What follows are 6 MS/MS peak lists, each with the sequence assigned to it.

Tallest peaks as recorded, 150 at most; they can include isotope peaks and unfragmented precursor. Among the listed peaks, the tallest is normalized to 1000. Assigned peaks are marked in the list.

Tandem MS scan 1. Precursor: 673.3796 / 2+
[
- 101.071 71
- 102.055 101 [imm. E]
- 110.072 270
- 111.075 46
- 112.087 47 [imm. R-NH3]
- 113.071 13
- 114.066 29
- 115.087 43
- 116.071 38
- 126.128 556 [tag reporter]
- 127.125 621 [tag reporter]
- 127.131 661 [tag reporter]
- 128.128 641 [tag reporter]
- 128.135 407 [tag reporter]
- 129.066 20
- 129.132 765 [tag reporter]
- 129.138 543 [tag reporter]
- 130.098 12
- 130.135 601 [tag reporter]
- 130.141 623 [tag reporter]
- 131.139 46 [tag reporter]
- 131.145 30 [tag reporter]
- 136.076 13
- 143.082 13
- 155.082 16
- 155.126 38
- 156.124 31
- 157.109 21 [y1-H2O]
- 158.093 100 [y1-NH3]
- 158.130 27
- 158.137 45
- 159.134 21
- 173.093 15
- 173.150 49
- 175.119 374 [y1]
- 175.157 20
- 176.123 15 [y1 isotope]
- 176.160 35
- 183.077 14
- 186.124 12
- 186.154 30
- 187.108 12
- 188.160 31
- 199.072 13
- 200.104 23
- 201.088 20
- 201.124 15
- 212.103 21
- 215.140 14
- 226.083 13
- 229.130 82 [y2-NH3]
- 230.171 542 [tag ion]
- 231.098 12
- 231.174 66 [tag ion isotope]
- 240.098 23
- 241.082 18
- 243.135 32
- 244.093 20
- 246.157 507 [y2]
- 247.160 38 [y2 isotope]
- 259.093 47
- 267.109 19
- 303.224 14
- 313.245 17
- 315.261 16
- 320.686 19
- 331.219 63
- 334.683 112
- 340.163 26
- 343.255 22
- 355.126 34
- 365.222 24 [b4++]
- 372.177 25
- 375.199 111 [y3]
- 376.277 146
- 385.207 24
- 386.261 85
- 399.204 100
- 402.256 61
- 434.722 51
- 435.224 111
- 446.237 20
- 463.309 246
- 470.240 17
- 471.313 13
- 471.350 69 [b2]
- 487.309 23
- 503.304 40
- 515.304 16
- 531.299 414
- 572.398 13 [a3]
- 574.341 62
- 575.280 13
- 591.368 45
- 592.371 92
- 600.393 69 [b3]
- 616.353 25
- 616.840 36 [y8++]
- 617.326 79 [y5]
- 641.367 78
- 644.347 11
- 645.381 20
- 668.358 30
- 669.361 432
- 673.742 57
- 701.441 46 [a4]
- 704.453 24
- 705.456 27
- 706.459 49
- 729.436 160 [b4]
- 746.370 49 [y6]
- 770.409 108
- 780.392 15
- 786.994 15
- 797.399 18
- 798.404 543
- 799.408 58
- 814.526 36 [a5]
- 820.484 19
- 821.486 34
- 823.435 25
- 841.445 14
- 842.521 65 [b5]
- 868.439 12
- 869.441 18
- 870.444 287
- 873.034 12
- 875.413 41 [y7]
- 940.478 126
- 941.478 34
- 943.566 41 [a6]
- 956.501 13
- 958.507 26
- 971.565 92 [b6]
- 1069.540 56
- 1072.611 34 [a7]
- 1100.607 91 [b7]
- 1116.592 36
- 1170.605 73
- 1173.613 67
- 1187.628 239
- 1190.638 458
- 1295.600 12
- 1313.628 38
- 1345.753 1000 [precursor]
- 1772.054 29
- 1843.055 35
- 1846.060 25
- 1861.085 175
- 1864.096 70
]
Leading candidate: LK[+229.1629]EELEEAR 99%
Molecular formula: C55[13C]4H101N14[15N]O20
Error: -0.4 ppm
Protein's organism: Homo sapiens

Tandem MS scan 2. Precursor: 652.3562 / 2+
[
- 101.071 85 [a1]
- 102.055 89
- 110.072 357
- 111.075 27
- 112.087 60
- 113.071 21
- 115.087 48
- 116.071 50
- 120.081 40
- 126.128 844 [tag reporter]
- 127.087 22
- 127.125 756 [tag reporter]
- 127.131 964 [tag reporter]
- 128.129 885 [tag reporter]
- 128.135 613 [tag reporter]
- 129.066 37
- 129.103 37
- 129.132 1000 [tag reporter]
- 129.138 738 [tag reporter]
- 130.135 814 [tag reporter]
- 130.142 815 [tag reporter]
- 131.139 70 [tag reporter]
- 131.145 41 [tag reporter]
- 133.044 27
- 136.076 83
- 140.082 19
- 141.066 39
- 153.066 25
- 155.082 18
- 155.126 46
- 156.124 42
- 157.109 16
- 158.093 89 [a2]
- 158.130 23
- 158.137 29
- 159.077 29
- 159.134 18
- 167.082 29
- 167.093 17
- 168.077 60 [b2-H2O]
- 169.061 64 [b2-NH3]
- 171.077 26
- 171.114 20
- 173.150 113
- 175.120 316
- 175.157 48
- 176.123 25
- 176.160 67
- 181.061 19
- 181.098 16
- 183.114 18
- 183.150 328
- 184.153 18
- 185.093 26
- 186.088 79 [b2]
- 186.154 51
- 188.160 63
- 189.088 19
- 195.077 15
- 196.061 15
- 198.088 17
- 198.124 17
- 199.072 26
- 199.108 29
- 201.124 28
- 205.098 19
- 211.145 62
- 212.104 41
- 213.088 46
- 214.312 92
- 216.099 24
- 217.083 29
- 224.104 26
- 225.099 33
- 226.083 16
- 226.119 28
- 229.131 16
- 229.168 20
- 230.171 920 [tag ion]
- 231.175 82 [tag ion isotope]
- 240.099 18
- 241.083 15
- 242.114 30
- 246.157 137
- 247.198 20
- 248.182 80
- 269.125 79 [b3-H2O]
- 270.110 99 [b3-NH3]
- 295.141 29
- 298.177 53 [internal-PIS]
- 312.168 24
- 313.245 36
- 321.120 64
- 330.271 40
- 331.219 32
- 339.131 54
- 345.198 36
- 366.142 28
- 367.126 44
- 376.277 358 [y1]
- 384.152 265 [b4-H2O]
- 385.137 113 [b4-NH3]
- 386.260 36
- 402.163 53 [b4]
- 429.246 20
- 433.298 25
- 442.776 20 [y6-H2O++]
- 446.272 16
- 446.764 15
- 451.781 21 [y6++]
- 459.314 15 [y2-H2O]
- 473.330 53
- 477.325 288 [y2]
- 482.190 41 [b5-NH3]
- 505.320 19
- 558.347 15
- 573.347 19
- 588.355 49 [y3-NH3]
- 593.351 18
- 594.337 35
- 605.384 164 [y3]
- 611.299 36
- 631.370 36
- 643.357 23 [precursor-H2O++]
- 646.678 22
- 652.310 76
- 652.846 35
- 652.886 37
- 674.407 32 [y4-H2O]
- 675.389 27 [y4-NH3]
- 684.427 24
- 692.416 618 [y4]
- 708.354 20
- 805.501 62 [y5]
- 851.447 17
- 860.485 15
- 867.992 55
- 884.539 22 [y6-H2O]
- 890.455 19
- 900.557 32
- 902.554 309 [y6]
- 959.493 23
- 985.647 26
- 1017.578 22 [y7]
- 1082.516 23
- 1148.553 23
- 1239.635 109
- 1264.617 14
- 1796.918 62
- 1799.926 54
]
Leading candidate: QGTDPISQTK[+229.1629] 99%
Molecular formula: C52[13C]4H95N14[15N]O20
Error: -0.3 ppm
Protein's organism: Homo sapiens

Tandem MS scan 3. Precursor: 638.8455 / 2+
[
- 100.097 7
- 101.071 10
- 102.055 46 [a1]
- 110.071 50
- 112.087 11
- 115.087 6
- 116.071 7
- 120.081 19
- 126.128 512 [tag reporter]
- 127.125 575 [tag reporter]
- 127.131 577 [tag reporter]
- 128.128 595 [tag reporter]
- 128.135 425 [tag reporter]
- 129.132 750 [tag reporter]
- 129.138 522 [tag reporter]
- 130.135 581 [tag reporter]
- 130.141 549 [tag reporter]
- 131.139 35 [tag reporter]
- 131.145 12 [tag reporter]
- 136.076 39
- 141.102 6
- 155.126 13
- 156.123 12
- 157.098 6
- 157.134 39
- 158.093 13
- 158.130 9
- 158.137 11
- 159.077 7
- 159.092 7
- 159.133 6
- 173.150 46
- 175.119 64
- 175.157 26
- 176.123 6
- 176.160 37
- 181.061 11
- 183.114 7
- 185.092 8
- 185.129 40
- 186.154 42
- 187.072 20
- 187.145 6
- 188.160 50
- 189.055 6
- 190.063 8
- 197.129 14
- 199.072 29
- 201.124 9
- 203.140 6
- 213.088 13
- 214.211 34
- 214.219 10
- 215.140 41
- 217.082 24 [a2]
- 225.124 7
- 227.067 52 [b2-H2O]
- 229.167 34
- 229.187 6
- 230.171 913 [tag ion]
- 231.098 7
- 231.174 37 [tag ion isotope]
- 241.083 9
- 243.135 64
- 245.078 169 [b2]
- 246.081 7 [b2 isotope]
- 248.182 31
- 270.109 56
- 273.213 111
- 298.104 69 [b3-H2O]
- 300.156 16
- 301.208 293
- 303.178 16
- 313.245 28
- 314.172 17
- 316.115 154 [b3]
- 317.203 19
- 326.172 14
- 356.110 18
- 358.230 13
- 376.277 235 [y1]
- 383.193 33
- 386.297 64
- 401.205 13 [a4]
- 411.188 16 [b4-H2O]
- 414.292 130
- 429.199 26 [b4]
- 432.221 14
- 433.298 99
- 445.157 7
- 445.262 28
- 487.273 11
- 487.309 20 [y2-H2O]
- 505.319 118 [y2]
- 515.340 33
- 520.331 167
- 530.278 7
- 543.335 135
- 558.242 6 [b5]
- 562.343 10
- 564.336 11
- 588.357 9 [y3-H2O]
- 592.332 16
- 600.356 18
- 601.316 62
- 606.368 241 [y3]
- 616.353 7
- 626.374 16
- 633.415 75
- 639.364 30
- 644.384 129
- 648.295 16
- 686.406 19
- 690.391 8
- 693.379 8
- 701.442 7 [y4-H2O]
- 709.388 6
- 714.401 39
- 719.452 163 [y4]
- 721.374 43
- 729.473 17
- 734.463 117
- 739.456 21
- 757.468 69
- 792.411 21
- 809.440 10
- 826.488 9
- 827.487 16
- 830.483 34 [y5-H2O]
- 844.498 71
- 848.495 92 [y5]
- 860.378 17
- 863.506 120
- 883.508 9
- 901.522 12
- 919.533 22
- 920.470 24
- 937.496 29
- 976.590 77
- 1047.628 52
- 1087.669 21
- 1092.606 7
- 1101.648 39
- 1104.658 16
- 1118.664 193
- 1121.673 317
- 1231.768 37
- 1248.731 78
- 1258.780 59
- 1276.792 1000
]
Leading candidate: EDALELTEK[+229.1629] 99%
Molecular formula: C52[13C]4H94N11[15N]O21
Error: +0.3 ppm
Protein's organism: Homo sapiens

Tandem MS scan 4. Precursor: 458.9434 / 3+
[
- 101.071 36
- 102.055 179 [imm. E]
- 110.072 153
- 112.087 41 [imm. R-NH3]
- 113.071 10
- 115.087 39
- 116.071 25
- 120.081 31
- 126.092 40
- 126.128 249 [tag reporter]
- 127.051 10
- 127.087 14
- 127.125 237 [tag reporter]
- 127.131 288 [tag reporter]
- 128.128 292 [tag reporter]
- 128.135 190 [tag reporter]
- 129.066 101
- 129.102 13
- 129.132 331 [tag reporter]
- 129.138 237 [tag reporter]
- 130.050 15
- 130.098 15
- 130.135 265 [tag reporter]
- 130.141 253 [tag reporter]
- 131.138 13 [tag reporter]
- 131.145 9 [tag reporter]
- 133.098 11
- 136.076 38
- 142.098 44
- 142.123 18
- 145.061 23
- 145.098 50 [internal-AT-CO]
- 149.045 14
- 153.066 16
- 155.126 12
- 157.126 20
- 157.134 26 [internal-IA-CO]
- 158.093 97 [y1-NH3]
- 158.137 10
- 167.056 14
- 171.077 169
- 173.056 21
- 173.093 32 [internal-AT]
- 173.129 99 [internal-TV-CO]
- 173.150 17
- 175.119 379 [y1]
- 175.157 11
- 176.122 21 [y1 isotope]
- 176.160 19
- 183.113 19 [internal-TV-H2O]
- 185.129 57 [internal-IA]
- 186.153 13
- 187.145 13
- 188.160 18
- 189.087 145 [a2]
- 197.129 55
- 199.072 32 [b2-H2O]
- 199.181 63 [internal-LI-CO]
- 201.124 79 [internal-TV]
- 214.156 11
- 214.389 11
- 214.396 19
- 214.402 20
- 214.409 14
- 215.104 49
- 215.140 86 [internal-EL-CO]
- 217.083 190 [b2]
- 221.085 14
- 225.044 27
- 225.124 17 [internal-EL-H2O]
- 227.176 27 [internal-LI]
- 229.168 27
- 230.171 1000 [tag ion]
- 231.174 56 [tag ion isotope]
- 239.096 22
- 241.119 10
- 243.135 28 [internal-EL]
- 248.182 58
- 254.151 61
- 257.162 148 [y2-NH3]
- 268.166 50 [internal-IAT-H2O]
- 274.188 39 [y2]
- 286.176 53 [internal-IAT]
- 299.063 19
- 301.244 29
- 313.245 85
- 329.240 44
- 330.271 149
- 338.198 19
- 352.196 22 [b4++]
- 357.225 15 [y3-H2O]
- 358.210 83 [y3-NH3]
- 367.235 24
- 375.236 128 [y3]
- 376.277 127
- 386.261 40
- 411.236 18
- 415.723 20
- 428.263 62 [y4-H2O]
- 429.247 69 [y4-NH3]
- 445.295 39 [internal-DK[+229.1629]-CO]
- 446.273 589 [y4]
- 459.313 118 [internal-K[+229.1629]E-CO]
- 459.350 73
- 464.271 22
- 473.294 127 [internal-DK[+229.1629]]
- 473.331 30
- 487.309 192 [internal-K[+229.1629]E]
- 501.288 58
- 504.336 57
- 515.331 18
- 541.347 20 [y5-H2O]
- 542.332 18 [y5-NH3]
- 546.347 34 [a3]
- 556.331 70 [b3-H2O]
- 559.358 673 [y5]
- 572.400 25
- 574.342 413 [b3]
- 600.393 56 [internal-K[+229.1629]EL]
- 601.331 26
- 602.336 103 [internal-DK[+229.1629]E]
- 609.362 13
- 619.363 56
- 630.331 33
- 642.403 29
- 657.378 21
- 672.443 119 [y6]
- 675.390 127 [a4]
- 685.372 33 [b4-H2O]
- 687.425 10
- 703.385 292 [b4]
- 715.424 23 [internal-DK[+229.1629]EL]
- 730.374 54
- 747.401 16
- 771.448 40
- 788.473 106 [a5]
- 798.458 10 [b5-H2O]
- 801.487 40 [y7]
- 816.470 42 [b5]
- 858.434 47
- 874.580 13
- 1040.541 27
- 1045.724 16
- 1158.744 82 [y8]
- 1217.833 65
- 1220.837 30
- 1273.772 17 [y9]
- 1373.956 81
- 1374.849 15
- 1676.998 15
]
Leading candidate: TDK[+229.1629]ELIATVR 99%
Molecular formula: C57[13C]4H108N15[15N]O19
Error: +0.2 ppm
Protein's organism: Homo sapiens

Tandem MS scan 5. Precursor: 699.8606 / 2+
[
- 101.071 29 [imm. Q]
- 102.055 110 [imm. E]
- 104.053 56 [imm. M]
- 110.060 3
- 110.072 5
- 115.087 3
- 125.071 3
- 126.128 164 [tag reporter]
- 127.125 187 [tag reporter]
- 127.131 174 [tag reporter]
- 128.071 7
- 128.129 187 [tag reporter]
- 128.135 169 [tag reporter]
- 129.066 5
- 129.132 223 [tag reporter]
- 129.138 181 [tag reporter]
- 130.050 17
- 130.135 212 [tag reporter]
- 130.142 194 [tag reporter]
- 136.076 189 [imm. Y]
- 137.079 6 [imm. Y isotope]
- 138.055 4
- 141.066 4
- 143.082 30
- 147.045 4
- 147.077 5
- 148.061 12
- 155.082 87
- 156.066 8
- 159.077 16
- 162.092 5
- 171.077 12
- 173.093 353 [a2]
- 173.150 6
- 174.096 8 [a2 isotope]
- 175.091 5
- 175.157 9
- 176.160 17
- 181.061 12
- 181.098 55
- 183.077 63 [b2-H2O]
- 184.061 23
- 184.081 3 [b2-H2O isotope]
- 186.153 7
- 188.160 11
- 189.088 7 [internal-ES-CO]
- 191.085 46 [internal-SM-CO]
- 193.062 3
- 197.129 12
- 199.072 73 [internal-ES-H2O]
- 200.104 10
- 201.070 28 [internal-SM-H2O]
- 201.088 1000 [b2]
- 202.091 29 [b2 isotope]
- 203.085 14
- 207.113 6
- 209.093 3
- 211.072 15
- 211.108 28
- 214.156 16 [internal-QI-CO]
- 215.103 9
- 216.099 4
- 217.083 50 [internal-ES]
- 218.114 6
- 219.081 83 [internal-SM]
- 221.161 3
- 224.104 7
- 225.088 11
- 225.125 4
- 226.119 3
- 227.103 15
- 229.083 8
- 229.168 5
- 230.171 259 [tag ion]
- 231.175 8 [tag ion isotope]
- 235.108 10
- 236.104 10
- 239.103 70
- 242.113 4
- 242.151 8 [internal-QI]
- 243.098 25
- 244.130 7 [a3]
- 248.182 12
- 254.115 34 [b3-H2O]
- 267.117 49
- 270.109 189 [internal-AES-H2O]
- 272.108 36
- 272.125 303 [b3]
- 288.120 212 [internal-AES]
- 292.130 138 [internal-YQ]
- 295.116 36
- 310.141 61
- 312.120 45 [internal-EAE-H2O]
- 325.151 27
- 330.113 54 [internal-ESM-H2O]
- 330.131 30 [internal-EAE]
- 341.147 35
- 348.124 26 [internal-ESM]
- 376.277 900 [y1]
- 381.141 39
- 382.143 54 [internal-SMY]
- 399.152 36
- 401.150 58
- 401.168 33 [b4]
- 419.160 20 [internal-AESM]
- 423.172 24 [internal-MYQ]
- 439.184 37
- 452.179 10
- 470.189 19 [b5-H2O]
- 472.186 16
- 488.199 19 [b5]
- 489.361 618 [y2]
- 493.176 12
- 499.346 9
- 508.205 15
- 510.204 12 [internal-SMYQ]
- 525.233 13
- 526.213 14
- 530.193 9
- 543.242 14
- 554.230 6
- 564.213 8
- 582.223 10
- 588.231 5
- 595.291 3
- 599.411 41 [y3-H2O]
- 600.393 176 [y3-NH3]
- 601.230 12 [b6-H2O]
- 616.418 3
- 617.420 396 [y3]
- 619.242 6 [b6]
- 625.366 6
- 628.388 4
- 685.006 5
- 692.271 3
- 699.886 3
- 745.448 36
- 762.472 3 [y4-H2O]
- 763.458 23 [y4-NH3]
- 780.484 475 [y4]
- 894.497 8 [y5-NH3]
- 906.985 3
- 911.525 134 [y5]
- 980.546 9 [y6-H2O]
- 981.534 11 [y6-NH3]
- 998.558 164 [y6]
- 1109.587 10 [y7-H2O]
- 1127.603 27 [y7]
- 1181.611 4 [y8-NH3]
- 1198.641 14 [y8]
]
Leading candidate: AEAESMYQIK[+229.1629] 99%
Molecular formula: C58[13C]4H100N13[15N]O20S
Error: +0.2 ppm
Protein's organism: Homo sapiens

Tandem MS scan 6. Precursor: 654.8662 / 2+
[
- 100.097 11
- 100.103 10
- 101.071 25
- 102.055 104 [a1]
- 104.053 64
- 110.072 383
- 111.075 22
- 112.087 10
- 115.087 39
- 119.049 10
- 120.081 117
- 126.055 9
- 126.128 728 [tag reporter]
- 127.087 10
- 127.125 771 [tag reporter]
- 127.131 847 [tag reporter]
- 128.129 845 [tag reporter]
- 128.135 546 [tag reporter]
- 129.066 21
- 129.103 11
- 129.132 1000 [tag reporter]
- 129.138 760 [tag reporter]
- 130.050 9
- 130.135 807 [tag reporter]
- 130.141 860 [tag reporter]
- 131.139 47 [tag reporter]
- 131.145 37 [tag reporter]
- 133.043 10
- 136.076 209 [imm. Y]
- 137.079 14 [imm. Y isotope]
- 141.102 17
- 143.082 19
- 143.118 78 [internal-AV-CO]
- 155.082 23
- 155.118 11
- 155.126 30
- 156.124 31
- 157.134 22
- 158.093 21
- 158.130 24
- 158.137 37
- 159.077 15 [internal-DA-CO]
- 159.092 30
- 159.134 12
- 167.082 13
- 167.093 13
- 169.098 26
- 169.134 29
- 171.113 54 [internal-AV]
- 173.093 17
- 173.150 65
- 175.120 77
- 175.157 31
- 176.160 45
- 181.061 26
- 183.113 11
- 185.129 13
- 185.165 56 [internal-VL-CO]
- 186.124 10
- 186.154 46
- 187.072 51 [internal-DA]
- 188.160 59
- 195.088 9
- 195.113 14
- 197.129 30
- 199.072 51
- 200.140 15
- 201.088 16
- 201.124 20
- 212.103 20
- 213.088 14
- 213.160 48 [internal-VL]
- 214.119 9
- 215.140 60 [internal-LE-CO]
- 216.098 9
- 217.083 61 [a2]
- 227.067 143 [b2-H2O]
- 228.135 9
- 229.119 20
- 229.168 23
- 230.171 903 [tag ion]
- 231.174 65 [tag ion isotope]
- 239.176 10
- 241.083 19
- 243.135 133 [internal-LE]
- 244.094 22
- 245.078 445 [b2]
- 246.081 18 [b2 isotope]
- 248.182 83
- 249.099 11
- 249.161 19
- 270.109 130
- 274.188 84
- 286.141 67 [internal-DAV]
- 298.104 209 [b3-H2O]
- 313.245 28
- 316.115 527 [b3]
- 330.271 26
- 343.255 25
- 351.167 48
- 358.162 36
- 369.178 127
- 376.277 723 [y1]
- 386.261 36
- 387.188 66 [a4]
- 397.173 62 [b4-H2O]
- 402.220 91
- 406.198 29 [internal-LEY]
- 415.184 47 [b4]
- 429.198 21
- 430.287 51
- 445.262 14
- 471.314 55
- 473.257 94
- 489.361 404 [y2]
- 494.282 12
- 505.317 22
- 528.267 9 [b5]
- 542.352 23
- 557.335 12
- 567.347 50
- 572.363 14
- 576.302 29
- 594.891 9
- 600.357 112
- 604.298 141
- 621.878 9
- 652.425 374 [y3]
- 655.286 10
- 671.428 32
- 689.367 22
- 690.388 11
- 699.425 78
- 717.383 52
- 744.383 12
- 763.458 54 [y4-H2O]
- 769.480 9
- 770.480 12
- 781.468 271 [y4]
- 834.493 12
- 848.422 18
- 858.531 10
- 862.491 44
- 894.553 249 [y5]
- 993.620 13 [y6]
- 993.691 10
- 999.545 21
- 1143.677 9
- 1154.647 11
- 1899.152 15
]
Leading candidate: EDAVLEYLK[+229.1629] 99%
Molecular formula: C57[13C]4H98N11[15N]O19
Error: +0.2 ppm
Protein's organism: Homo sapiens

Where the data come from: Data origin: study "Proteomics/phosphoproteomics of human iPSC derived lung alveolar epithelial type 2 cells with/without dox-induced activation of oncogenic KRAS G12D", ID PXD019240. The sample under study is from Homo sapiens. For digestion, trypsin was used. The data come from Q Exactive HF-X. Where isotope peaks gave a fragment's charge, it was converted to its singly charged m/z.